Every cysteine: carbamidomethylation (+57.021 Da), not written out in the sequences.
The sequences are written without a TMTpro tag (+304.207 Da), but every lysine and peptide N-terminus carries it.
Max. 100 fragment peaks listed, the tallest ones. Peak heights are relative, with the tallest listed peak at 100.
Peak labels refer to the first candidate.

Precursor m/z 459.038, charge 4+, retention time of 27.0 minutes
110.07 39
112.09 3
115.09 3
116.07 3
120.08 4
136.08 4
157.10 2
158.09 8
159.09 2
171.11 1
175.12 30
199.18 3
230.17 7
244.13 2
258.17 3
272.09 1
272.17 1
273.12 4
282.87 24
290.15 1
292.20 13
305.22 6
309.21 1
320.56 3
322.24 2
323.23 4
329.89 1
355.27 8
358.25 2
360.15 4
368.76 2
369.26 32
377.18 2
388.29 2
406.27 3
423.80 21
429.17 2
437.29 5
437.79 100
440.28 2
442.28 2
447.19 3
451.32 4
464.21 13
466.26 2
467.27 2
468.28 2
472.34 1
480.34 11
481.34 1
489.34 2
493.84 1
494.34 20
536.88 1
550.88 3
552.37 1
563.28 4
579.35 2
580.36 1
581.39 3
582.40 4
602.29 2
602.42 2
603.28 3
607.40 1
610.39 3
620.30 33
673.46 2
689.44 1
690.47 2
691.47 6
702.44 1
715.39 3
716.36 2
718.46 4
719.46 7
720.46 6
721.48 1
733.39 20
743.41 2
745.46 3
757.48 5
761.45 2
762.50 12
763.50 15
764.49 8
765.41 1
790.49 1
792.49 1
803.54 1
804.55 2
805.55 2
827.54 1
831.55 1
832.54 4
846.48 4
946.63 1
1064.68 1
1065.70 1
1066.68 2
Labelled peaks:
  110.07 imm. H
  112.09 imm. R-NH3
  157.10 internal GV
  158.09 y1-NH3
  171.11 internal IG
  175.12 y1
  244.13 internal GVS
  273.12 y2-NH3
  290.15 y2
  292.20 b2^3
  305.22 whole tag
  329.89 b3^3
  360.15 y3-NH3
  369.26 b1^2
  377.18 y3
  437.79 b2^2
  447.19 y4-NH3
  464.21 y4
  494.34 b3^2
  550.88 b4^2
  563.28 y5
  602.29 y6-H2O
  603.28 y6-NH3
  620.30 y6
  716.36 y7-NH3
  733.39 y7
  763.50 b9-H2O^2
  846.48 y8
Putative IDs:
1) KHLIIGVSSDR (confident, 99%)
Modified residues: only the fixed ones | Molecular formula: C69[13C]14H143N19[15N]4O22 | Cleavages seen: 10 of 10 | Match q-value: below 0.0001 | Measured neutral mass: 1832.123 Da

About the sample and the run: Sample source (organism): Mus musculus. Sample conditions: material: medial prefrontal cortex. enzyme=trypsin. Tandem mass spectra were obtained on Orbitrap Fusion Lumos.